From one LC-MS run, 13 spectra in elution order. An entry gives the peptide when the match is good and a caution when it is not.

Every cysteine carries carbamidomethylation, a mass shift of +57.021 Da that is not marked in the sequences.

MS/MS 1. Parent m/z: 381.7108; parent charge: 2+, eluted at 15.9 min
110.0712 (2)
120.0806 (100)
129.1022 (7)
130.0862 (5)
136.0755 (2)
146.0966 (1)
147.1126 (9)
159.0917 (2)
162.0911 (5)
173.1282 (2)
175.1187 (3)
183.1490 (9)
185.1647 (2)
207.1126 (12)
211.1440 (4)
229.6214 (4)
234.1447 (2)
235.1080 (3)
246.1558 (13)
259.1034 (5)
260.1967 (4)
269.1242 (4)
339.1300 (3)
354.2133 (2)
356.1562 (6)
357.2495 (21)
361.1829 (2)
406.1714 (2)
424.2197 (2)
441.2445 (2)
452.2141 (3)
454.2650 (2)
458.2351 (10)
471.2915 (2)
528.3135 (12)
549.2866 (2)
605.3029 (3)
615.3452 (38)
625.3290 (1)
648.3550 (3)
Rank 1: FSGNPIK
Assignment confidence: almost certain
Chemical formula: C35H55N9O10
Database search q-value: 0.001
Cleavage: one end was not made by the enzyme
Fragment annotation:
  120.08 immonium F
  129.10 y1-18
  130.09 y1-17
  147.11 y1
  183.15 int PI-28
  207.11 a2
  211.14 int PI
  235.11 b2
  259.10 int SGN
  260.20 y2
  269.12 int GNP
  356.16 int SGNP
  357.25 y3
  406.17 b4
  454.27 y4-17
  471.29 y4
  528.31 y5
  615.35 y6

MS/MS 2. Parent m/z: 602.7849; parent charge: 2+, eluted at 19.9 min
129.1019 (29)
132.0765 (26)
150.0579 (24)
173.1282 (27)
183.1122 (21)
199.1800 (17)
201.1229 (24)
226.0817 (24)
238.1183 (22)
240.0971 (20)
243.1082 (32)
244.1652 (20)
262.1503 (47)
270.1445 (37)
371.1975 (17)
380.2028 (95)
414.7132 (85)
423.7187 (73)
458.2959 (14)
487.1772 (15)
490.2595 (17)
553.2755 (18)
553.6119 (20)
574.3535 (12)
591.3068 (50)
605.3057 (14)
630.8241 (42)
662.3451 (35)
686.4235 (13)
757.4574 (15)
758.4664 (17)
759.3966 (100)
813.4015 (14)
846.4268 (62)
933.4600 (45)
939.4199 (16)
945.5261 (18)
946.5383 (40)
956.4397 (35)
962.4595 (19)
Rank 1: NQDEINKNVM
Assignment confidence: highly likely
Chemical formula: C48H81N15O19S
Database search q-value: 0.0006
Cleavage: one end was not made by the enzyme
Fragment annotation:
  150.06 y1
  226.08 b2-17
  243.11 b2
  487.18 b4
  605.31 y5
  939.42 b8-17
  956.44 b8
  962.46 y8

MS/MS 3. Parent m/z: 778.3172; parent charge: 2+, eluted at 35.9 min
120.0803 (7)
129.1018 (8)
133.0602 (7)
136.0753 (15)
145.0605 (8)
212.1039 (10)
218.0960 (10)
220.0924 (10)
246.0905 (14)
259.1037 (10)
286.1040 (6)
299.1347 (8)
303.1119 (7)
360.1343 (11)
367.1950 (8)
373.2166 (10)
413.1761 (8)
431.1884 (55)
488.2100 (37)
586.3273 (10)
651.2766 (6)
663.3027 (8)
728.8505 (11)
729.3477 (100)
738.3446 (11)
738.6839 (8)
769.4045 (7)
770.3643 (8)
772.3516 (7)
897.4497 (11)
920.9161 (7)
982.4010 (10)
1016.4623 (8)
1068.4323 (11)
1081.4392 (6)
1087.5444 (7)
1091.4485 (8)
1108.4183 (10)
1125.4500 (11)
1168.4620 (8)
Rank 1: NMGGPYGGGNYGPGGSGG
Assignment confidence: highly likely
Chemical formula: C64H90N20O24S
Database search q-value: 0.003
Cleavage: one end was not made by the enzyme
Fragment annotation:
  133.06 y2
  136.08 immonium Y
  145.06 int GS
  212.10 int GGP
  218.10 a2
  220.09 y3
  246.09 b2
  259.10 y4-18
  299.13 int PGGS
  303.11 b3
  360.13 b4
  413.18 y6-18
  431.19 y6
  488.21 y7
  651.28 y8
  1068.43 b11
  1081.44 y13-18
  1108.42 b12-17
  1125.45 b12

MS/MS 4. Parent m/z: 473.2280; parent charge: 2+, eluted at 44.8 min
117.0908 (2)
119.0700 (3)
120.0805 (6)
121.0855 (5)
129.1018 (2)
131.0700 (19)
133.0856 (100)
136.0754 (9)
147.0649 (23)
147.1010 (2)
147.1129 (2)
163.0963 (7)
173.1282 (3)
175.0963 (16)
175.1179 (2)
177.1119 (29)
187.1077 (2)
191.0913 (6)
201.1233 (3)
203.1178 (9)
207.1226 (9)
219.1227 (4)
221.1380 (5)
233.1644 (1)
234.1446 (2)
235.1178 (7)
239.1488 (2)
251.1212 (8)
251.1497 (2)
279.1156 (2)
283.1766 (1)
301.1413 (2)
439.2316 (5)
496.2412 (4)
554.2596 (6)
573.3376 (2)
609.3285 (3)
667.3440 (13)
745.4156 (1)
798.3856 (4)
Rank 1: FMIDTYR
Assignment confidence: highly likely
Chemical formula: C43H64N10O12S
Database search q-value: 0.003
Cleavage: one end was not made by the enzyme
Fragment annotation:
  120.08 immonium F
  136.08 immonium Y
  175.12 y1
  251.12 a2
  279.12 b2
  439.23 y3
  554.26 y4
  667.34 y5
  798.39 y6

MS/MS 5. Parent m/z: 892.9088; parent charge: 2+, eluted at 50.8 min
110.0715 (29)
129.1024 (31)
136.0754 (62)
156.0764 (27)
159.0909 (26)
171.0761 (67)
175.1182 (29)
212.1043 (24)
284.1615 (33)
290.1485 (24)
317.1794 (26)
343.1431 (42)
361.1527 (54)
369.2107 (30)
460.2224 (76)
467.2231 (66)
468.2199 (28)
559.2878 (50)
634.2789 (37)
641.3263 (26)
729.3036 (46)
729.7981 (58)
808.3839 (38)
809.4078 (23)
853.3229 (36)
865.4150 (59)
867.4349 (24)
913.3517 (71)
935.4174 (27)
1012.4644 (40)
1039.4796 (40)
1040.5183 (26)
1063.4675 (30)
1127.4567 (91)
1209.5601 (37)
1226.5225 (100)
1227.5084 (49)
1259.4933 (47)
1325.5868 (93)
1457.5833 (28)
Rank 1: VTCVVVDVSEDDPDVH
Assignment confidence: highly likely
Chemical formula: C74H117N19O30S
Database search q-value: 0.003
Cleavage: one end was not made by the enzyme
Fragment annotation:
  110.07 immonium H
  156.08 y1
  343.14 b3-18
  361.15 b3
  460.22 b4
  467.22 y4
  559.29 b5
  913.35 y8
  1127.46 y10
  1226.52 y11
  1325.59 y12

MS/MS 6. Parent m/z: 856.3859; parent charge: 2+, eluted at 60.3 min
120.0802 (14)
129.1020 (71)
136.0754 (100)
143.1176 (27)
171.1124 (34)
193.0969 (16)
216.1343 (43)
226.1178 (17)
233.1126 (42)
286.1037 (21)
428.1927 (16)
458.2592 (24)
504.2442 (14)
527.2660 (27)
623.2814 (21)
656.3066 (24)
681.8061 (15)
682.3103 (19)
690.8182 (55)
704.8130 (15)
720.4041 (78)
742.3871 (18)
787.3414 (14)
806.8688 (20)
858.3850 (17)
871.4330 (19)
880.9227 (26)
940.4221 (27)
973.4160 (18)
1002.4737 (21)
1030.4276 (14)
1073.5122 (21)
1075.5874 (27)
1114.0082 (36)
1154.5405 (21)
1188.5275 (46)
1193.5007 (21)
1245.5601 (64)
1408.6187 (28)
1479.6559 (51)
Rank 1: SKPGAAMVEMADGYAVD
Assignment confidence: almost certain
Chemical formula: C72H114N18O26S2
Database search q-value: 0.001
Cleavage: one end was not made by the enzyme
Fragment annotation:
  136.08 immonium Y
  143.12 int AV-28
  171.11 int AV
  216.13 b2
  226.12 int PGA
  233.11 y2
  428.19 int PGAAM
  527.27 int PGAAMV
  623.28 b13^2+
  704.81 b14^2+
  742.39 b8
  871.43 b9
  1002.47 b10
  1073.51 b11
  1188.53 b12
  1245.56 b13
  1408.62 b14
  1479.66 b15

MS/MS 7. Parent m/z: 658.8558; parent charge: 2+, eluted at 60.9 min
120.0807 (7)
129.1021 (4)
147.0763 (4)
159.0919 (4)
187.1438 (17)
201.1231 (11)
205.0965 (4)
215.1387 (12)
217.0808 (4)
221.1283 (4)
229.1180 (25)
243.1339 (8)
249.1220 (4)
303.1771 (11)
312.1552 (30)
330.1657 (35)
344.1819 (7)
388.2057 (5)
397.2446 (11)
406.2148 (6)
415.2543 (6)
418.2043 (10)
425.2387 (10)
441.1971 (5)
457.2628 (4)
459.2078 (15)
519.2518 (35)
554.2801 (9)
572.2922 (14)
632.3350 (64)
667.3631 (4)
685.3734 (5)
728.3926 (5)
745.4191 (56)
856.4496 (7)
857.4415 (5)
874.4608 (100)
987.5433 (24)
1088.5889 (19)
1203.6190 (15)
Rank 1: IDTIEIITDRQ
Assignment confidence: almost certain
Chemical formula: C56H97N15O21
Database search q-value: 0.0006
Cleavage: one end was not made by the enzyme
Fragment annotation:
  147.08 y1
  187.14 int TI-28
  201.12 a2
  215.14 int TI
  217.08 int DT
  229.12 b2
  243.13 int IE
  303.18 y2
  312.16 b3-18
  330.17 b3
  344.18 int TIE
  418.20 y3
  425.24 b4-18
  457.26 int TIEI
  459.21 int DTIE
  519.25 y4
  554.28 b5-18
  572.29 b5
  632.34 y5
  667.36 b6-18
  685.37 b6
  728.39 y6-17
  745.42 y6
  856.45 y7-18
  857.44 y7-17
  874.46 y7
  987.54 y8
  1088.59 y9
  1203.62 y10

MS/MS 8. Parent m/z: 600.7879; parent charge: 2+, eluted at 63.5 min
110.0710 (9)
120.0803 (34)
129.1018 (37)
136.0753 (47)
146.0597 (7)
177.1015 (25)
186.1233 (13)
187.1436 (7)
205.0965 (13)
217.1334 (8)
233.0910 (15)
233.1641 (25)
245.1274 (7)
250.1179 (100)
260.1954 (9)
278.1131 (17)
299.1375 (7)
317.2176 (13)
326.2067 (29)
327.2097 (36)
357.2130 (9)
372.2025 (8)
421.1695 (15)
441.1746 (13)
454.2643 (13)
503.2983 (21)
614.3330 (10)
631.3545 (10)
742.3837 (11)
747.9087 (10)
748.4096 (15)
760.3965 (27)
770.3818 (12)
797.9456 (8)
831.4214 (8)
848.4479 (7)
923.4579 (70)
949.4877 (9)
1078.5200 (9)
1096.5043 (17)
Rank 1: NYYEQWGKL
Assignment confidence: almost certain
Chemical formula: C57H77N13O16
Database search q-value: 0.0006
Cleavage: one end was not made by the enzyme
Fragment annotation:
  136.08 immonium Y
  186.12 int GK
  250.12 a2
  260.20 y2
  278.11 b2
  317.22 y3
  372.20 int WGK
  421.17 int YEQ
  441.17 b3
  503.30 y4
  614.33 y5-17
  631.35 y5
  742.38 y6-18
  760.40 y6
  923.46 y7

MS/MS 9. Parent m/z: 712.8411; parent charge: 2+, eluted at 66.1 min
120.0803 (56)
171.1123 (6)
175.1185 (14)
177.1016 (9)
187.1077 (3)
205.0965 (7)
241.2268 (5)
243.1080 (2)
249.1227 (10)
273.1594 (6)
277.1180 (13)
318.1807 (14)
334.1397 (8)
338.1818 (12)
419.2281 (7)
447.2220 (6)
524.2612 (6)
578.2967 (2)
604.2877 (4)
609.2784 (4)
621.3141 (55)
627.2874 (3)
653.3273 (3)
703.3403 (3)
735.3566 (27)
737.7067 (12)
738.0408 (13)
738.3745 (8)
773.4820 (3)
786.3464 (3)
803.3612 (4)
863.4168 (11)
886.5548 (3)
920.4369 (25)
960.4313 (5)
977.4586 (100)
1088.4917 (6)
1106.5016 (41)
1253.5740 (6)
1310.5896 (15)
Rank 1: M(+15.99)SVLGGAPGHNPDR picked at isotope +1
Assignment confidence: about even
Fragment annotation:
  175.12 y1
  334.14 b3
  447.22 b4
  703.34 precursor-18^2+
  863.42 y8
  920.44 y9
  960.43 y10-17
  977.46 y10

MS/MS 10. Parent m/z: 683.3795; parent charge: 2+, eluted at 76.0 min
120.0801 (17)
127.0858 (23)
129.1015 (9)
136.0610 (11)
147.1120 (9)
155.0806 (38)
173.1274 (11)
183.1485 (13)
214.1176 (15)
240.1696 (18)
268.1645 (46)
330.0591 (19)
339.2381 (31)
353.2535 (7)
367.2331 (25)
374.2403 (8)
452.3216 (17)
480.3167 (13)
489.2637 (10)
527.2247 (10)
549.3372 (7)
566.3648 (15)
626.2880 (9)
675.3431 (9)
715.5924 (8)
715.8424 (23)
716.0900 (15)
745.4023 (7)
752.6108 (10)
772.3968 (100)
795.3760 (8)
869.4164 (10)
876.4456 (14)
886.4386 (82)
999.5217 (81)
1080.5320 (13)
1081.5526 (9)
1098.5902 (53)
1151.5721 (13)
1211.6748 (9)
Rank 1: GPIVLNPWDQVK
Assignment confidence: almost certain
Chemical formula: C64H100N16O17
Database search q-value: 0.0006
Cleavage: one end was not made by the enzyme
Fragment annotation:
  127.09 a2
  129.10 y1-18
  147.11 y1
  155.08 b2
  240.17 a3
  268.16 b3
  339.24 a4
  367.23 b4
  374.24 y3
  452.32 a5
  480.32 b5
  489.26 y4
  527.22 int PWDQ
  626.29 int PWDQV
  675.34 y5
  772.40 y6
  869.42 y7-17
  886.44 y7
  999.52 y8
  1098.59 y9
  1211.67 y10

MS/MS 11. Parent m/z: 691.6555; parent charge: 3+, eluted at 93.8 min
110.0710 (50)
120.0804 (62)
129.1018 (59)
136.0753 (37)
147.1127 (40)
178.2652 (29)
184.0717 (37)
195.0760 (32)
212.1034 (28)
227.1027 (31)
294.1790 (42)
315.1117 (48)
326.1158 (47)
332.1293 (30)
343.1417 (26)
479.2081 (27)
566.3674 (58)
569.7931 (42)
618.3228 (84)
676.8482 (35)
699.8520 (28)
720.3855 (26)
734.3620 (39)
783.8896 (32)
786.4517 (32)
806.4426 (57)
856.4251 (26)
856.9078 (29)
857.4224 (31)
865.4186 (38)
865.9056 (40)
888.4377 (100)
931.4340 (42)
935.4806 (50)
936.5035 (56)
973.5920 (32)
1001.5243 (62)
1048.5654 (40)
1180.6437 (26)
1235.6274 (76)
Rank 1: NPMEAMYPHIFYFHFK picked at isotope +1
Assignment confidence: almost certain
Chemical formula: C101H134N22O22S2
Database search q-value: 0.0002
Fragment annotation:
  110.07 immonium H
  120.08 immonium F
  129.10 y1-18
  136.08 immonium Y
  147.11 y1
  195.08 b2-17
  212.10 b2
  294.18 y2
  326.12 b3-17
  332.13 int MEA
  343.14 b3
  569.79 y8^2+
  618.32 y9^2+
  699.85 y10^2+
  856.91 y13-17^2+
  865.42 y13^2+
  888.44 y6
  1001.52 y7
  1235.63 y9

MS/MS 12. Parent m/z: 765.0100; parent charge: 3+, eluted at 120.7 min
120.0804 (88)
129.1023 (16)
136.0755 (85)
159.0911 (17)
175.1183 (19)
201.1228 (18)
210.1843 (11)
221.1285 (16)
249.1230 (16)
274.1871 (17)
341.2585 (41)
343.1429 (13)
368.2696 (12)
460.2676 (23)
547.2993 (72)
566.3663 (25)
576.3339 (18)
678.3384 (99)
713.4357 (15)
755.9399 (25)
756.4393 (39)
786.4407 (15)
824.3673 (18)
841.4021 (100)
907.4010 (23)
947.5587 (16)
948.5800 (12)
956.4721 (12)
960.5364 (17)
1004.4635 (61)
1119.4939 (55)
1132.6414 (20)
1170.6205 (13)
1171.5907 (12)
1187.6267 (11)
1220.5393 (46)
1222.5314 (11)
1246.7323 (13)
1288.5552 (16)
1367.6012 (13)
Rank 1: LSCATSGFTFTDYYMSWVR picked at isotope +1
Assignment confidence: almost certain
Chemical formula: C104H146N24O31S2
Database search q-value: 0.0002
Fragment annotation:
  120.08 immonium F
  136.08 immonium Y
  159.09 immonium W
  175.12 y1
  201.12 b2
  221.13 int FT-28
  249.12 int FT
  274.19 y2
  343.14 b3-18
  460.27 y3
  547.30 y4
  678.34 y5
  824.37 b8
  841.40 y6
  907.40 b9-18
  1004.46 y7
  1119.49 y8
  1220.54 y9
  1288.56 b12
  1367.60 y10

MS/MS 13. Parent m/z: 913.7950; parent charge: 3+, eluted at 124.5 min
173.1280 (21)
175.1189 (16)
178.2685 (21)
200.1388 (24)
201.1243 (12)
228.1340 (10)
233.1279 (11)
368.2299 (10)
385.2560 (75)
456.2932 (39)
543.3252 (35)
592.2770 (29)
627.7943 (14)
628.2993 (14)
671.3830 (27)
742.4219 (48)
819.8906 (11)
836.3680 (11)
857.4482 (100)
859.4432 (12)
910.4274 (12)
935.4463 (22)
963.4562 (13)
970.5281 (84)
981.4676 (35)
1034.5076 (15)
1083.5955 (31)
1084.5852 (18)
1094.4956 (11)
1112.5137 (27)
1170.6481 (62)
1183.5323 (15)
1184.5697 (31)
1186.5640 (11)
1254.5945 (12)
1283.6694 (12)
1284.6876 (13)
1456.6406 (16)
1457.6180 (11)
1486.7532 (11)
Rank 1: VAGTW(+31.99)YSLAMAASDISLLDAQSAPLR
Assignment confidence: more likely than not
Fragment annotation:
  173.13 int SL-28
  175.12 y1
  200.14 a3
  201.12 int SL
  228.13 b3
  368.23 y3-17
  385.26 y3
  456.29 y4
  543.33 y5
  671.38 y6
  742.42 y7
  857.45 y8
  910.43 b8
  963.46 b9-18
  970.53 y9
  981.47 b9
  1094.50 b10-18
  1112.51 b10
  1170.65 y11
  1456.64 b14

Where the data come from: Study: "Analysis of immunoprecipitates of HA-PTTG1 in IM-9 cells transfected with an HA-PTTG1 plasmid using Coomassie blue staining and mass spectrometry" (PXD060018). Material from Homo sapiens was analysed. Conditions of this sample: strain: IM-9; material: cells; genotype: overexpression of HA-PTTG1; treatment: anti-HA immunoprecipitation (bait HA-PTTG1); extract: anti-HA agarose immunoprecipitate, SDS-PAGE gel bands. Proteolysis was carried out with trypsin. Instrument: LTQ Orbitrap; fragmentation: HCD.